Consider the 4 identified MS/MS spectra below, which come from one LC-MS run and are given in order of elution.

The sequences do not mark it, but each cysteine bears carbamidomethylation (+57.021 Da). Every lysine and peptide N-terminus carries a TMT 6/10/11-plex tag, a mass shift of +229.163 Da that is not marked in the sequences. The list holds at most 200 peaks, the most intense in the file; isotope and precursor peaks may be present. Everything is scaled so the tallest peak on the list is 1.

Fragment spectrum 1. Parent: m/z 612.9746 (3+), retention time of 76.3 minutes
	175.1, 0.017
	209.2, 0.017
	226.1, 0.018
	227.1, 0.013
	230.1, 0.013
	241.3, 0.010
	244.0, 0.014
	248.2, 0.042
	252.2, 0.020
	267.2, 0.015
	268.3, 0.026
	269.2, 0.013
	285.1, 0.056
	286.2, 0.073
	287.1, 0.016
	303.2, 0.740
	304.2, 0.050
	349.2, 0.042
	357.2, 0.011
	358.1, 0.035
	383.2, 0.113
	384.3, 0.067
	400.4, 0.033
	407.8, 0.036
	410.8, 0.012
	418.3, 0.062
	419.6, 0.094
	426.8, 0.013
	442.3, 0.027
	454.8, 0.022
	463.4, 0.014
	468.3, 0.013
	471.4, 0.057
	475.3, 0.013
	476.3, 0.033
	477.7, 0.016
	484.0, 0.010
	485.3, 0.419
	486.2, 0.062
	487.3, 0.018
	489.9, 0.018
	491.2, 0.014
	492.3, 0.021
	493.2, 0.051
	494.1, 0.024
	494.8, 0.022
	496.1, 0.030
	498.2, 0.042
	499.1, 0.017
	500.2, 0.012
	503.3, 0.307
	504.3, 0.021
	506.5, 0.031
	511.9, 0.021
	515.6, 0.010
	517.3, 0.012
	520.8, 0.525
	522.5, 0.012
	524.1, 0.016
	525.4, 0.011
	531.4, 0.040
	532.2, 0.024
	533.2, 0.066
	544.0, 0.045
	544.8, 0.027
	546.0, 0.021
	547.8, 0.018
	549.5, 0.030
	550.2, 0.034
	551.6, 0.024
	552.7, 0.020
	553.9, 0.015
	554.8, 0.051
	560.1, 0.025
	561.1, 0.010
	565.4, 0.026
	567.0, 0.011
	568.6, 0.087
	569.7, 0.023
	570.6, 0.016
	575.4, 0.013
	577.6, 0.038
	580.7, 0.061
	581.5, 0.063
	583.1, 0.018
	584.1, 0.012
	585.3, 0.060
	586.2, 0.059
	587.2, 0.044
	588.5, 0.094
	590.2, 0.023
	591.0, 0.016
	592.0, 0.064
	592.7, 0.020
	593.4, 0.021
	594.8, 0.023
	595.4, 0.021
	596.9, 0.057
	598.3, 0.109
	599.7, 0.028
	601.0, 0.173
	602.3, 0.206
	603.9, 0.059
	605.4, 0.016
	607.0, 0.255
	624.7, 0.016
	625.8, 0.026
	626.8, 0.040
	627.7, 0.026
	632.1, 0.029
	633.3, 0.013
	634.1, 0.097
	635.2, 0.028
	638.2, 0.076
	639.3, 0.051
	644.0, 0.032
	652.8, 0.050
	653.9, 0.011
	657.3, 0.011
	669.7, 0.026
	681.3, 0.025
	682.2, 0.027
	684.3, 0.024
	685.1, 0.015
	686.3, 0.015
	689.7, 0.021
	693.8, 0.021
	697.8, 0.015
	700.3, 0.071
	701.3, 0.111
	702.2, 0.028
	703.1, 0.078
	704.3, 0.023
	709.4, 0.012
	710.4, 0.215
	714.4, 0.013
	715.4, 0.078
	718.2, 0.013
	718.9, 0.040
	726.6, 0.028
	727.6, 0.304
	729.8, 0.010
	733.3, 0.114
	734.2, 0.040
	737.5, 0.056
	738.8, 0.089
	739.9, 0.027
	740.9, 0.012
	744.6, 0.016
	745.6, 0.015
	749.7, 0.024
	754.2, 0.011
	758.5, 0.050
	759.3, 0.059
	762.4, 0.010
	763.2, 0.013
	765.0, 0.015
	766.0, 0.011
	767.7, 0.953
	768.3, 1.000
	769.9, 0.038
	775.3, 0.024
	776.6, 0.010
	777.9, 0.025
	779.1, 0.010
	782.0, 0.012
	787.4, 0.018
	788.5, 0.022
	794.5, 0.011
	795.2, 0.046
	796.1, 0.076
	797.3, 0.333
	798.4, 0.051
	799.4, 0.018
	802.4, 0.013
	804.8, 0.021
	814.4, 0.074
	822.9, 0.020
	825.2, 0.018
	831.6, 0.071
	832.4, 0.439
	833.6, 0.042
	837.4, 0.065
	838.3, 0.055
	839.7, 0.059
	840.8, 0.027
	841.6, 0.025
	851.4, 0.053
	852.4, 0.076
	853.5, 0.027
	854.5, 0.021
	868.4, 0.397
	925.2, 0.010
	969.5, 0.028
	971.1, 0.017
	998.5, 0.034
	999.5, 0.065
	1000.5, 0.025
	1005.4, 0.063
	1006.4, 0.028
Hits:
1) GLMTTVHAYTN(deam)DQR (high)
Error: -1.0 ppm
Bond coverage: 7 of 13
Measured neutral mass: 1835.902 Da
Residues the ladder does not order: G1-T5, N11-D12, Q13-R14
Explained peaks: 303.2 y2+, 383.2 b2-NH3+, 485.3 b7++, 503.3 y8++ or a3+, 520.8 b8++, 533.2 y4+, 602.3 b9++, 607.0 prec-H2O+++, 634.1 y5+, 635.2 y5+ 13C, 701.3 b11-H2O++, 710.4 b11++ or y12-H2O++, 733.3 b5+, 734.2 b5+ 13C, 768.3 b12++, 797.3 y6+, 798.4 y6+ 13C, 832.4 b6+, 833.6 b6+ 13C, 868.4 y7+, 969.5 b7+, 1005.4 y8+, 1006.4 y8+ 13C

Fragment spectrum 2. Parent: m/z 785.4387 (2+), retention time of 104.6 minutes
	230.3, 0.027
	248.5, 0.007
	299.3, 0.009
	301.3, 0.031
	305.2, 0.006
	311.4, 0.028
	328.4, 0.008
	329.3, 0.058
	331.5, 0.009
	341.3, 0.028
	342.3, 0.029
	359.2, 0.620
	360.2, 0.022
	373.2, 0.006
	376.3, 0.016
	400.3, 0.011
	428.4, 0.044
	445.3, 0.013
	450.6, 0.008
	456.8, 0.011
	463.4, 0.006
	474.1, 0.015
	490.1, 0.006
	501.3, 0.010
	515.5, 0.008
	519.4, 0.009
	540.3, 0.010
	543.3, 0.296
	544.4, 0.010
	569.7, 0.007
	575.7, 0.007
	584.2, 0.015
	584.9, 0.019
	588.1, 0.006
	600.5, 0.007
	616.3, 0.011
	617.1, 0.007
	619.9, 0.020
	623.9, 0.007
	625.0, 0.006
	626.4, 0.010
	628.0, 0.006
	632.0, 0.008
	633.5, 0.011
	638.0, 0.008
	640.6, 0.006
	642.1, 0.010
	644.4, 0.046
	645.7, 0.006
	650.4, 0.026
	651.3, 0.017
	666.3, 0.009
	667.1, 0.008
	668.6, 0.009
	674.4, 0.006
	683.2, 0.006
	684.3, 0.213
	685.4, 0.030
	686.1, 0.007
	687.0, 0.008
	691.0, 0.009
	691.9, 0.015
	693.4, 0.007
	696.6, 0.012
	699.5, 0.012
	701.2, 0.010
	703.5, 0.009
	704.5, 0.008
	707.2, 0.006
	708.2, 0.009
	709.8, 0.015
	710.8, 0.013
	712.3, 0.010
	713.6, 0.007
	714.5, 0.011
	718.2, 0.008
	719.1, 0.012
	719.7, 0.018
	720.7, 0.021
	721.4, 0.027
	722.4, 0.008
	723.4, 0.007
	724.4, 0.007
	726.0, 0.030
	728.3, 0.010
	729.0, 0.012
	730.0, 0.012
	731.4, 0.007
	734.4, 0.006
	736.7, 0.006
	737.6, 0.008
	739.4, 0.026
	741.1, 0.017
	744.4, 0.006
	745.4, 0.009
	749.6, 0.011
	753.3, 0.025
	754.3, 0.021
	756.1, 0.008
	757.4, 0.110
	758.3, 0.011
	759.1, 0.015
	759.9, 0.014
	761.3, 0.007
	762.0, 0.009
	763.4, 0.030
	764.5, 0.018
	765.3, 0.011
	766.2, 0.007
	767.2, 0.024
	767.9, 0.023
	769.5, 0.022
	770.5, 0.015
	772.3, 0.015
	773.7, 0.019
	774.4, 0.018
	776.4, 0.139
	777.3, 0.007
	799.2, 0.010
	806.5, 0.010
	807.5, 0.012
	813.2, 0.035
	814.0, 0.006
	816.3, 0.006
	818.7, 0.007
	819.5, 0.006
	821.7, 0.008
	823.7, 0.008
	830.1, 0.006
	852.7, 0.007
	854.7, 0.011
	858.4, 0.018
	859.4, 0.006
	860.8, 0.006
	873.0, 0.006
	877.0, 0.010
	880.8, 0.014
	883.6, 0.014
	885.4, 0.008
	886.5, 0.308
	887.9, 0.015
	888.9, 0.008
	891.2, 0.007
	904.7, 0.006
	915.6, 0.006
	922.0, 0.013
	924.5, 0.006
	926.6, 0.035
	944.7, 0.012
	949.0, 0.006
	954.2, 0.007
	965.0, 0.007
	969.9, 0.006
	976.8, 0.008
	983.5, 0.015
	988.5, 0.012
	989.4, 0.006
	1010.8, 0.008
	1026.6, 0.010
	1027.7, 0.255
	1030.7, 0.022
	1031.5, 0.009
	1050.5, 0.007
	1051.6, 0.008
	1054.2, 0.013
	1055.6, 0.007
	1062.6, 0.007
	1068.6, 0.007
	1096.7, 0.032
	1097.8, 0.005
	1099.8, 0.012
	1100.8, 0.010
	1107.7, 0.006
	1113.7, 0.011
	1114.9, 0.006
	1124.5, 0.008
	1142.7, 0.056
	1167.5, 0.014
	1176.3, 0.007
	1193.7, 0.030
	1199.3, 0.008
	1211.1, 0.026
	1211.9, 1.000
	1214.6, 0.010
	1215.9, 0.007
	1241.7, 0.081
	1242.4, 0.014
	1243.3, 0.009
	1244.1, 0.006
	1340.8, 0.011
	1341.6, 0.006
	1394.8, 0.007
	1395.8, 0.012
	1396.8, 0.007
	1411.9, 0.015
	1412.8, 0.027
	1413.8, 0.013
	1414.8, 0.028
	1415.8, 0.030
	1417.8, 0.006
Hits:
1) VVDTIEPLDPSR (high)
Error: +1.0 ppm
Bond coverage: 8 of 11
Measured neutral mass: 1568.863 Da
Residues the ladder does not order: P7-L8, P10-R12
Explained peaks: 301.3 a1+, 329.3 b1+, 341.3 y3-H2O+, 342.3 y3-NH3+, 359.2 y3+, 360.2 y3+ 13C, 428.4 b2+, 543.3 b3+, 544.4 b3+ 13C, 644.4 b4+, 684.3 y6+, 685.4 y6+ 13C, 739.4 b5-H2O+, 757.4 b5+, 758.3 b5+ 13C, 776.4 prec-H2O++, 886.5 b6+, 926.6 y8+, 1027.7 y9+, 1096.7 b8+, 1097.8 b8+ 13C, 1142.7 y10+, 1193.7 b9-H2O+, 1211.9 b9+, 1241.7 y11+

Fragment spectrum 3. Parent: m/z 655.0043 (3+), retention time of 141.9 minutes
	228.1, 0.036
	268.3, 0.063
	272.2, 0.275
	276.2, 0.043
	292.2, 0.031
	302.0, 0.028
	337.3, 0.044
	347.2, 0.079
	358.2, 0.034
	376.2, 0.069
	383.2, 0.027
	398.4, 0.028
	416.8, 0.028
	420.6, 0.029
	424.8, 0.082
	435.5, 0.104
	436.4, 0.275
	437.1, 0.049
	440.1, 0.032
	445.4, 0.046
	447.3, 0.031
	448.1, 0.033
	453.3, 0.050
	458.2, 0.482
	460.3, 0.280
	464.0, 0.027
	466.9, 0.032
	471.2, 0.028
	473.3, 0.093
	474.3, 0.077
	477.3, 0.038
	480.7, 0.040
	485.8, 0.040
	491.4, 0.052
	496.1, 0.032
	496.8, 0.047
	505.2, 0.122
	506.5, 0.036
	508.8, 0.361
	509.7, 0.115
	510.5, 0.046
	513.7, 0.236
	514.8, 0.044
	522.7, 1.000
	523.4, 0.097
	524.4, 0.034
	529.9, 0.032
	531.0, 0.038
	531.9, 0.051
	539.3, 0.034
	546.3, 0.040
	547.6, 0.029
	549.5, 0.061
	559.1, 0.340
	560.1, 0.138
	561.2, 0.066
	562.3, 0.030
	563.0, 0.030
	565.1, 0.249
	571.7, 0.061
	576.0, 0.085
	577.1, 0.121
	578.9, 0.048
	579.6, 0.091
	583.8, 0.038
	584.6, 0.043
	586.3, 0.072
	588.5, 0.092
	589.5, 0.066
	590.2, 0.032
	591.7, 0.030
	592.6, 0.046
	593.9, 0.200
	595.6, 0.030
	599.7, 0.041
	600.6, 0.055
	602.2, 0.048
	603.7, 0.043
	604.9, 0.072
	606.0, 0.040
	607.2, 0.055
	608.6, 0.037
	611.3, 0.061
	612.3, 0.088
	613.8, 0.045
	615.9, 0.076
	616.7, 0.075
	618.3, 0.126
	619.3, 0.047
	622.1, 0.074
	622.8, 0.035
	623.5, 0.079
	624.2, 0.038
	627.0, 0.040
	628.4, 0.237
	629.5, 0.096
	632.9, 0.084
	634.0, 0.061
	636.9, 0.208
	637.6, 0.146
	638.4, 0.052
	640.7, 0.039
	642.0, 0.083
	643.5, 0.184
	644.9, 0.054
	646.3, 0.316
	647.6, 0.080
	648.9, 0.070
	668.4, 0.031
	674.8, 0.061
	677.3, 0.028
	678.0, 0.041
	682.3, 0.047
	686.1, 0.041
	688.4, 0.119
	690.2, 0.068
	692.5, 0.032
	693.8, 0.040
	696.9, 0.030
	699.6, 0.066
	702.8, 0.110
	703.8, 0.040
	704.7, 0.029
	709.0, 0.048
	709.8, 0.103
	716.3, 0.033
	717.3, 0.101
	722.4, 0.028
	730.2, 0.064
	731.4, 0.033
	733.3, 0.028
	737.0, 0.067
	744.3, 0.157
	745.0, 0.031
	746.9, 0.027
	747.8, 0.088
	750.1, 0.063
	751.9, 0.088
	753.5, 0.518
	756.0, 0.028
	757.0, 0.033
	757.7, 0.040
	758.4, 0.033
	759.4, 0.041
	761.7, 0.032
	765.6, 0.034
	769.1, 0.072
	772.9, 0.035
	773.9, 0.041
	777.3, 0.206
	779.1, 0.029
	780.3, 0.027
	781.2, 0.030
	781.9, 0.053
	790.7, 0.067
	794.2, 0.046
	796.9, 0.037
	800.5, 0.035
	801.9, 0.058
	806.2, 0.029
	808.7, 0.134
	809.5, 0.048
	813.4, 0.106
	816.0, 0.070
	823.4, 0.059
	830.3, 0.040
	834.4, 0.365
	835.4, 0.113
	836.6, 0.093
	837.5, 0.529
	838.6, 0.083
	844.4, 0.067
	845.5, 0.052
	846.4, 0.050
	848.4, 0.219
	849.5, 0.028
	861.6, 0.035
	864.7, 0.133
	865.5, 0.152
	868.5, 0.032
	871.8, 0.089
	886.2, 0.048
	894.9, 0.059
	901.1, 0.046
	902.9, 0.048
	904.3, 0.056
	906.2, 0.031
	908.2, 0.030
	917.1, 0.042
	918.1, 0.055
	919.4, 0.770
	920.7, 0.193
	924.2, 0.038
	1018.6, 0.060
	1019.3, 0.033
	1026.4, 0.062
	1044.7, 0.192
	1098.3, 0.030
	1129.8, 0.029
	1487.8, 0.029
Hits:
1) AGFLDDAPLGSMTWPR (high)
Error: +2.0 ppm
Bond coverage: 13 of 15
Measured neutral mass: 1961.991 Da
Residues the ladder does not order: A1-G2, P15-R16
Explained peaks: 272.2 y2+, 358.2 b2+, 458.2 y3+, 460.3 b7++, 505.2 b3+, 508.8 b8++, 513.7 y9-H2O++, 522.7 y9++, 593.9 b10++, 618.3 b4+, 619.3 b4+ 13C, 628.4 b11-H2O++, 637.6 b11++, 702.8 b12++, 733.3 b5+, 753.5 b13++, 777.3 y6+, 834.4 y7+, 835.4 y7+ 13C, 837.5 b14-H2O++, 848.4 b6+, 849.5 b6+ 13C, 919.4 b7+

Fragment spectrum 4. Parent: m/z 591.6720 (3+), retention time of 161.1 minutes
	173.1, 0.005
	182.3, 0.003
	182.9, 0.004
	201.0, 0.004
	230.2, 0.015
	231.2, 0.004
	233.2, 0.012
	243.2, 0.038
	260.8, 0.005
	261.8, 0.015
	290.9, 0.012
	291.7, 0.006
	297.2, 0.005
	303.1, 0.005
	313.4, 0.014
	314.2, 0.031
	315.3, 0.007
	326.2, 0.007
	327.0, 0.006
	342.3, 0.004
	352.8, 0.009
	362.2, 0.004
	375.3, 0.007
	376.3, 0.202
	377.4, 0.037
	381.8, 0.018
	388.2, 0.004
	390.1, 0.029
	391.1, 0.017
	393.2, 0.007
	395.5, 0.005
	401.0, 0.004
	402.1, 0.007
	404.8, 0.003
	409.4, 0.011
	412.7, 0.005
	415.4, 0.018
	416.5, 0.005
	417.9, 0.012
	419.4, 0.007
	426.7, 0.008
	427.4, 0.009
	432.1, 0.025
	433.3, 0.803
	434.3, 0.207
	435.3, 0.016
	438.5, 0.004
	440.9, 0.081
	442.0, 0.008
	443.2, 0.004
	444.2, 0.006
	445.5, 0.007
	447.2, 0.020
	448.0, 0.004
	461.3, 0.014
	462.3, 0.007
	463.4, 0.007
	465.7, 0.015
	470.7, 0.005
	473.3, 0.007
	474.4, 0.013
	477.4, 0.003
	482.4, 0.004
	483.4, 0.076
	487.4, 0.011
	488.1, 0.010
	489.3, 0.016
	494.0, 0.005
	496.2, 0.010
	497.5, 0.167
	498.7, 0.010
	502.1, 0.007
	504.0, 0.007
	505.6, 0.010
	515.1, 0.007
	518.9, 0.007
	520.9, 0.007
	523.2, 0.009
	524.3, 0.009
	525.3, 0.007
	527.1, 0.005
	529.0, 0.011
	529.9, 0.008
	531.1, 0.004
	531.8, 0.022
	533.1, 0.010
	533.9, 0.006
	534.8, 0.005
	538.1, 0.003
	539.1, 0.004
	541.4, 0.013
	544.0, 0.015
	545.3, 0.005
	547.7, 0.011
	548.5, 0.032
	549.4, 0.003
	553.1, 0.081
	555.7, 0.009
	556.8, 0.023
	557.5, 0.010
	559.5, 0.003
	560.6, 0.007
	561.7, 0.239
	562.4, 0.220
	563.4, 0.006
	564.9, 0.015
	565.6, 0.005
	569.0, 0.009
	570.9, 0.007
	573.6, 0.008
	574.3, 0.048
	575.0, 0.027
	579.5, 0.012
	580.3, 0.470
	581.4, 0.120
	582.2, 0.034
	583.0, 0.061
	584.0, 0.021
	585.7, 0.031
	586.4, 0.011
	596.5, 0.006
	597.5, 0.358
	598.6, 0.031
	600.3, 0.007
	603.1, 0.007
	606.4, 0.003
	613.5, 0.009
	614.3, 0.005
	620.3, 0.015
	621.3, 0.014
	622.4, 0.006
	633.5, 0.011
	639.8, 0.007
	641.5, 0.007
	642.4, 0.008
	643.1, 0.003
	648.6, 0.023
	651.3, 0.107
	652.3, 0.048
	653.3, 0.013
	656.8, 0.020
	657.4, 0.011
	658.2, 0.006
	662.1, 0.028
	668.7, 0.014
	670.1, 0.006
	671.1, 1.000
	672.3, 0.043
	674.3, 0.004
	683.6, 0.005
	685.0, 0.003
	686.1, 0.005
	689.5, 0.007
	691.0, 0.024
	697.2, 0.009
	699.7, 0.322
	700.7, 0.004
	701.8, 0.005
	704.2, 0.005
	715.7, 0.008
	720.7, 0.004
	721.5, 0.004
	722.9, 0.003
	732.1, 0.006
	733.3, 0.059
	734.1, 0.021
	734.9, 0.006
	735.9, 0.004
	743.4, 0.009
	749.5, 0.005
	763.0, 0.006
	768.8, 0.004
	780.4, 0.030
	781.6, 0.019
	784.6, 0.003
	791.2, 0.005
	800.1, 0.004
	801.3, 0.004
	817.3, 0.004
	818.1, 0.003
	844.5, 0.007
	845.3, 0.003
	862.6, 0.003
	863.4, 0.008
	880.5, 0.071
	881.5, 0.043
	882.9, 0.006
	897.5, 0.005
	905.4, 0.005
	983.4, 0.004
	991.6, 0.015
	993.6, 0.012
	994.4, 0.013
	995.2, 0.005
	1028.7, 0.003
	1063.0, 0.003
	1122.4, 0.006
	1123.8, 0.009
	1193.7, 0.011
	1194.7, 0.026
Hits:
1) EW(kyn)ALFLEAFGK (fairly high)
Error: +1.5 ppm
Bond coverage: 7 of 10
Measured neutral mass: 1771.994 Da
Residues the ladder does not order: E1-L4
Explained peaks: 376.3 y1+, 377.4 y1+ 13C, 433.3 y2+, 434.3 y2+ 13C, 440.9 b5++, 497.5 b6++, 553.1 b7-H2O++, 561.7 b7++, 580.3 y3+, 581.4 y3+ 13C, 585.7 prec-H2O+++, 597.5 b8++, 651.3 y4+, 652.3 y4+ 13C, 671.1 b9++, 699.7 b10++, 733.3 b4+, 734.1 b4+ 13C, 780.4 y5+, 781.6 y5+ 13C, 880.5 b5+, 881.5 b5+ 13C

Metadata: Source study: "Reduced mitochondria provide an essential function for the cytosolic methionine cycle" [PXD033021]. Sample: Paratrimastix pyriformis. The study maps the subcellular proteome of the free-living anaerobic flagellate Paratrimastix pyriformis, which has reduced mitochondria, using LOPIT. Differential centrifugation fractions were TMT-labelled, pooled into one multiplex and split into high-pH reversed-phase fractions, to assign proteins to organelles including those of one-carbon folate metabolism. Sample details: material: cells; tmt channels: differential centrifugation subcellular fractions (LOPIT). Digestion of the proteins employed trypsin. Which instrument and fragmentation? Orbitrap Fusion and CID. The fragment scans are low resolution (about ±0.5 m/z).